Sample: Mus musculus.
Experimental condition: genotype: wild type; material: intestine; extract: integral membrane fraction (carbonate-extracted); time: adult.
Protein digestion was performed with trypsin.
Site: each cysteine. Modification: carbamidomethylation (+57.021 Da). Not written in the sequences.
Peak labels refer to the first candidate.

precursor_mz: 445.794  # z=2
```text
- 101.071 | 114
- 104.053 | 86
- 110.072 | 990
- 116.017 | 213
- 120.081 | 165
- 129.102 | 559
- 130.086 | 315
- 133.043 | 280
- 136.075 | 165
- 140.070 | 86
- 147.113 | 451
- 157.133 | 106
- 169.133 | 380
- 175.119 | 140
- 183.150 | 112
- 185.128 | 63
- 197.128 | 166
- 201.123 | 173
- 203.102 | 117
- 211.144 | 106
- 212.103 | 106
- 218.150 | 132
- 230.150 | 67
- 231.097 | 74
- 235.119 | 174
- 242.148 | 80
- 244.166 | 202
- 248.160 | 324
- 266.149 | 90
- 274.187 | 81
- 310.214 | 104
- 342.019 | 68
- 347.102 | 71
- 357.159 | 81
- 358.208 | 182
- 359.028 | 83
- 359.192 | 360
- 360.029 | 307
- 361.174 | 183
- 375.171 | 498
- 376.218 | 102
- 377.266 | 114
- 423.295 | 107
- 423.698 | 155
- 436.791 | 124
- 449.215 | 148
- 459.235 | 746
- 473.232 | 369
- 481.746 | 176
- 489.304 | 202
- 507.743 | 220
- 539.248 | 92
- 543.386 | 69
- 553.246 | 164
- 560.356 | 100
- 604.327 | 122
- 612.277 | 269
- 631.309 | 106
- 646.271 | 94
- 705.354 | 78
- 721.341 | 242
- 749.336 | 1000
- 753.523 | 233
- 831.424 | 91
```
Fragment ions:
147.11  y1 +K
218.15  y2 +A
543.39  y5 +VLL
753.52  y7 +PI
377.27  y7^2
235.12  b2 +HP
560.36  b5 +IVL
129.10  y1-H2O
130.09  y1-NH3
201.12  y2-NH3
436.79  p-H2O^2
310.21  int(PIV)
423.30  int(PIVL)
110.07  immonium H
Suggested sequence: HPIVLLAK
Posterior probability: 0.99
Alternative assignments: none
Modified residues: none
Explained intensity: 28%
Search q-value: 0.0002
Protein: Chitobiosyldiphosphodolichol beta-mannosyltransferase (Alg1, Q921Q3)
Location: 172-179
Species: Mus musculus
Precursor neutral mass: 889.573 Da
Residues whose order the peaks leave open: V4-L5
Further peaks fit a co-eluting peptide: RYEYHPVCADLQTK/4 at m/z 445.72, with y2 248.16, y3 376.22, b3 449.22, y4 489.30, y5 604.33, b4 612.28, b5 749.34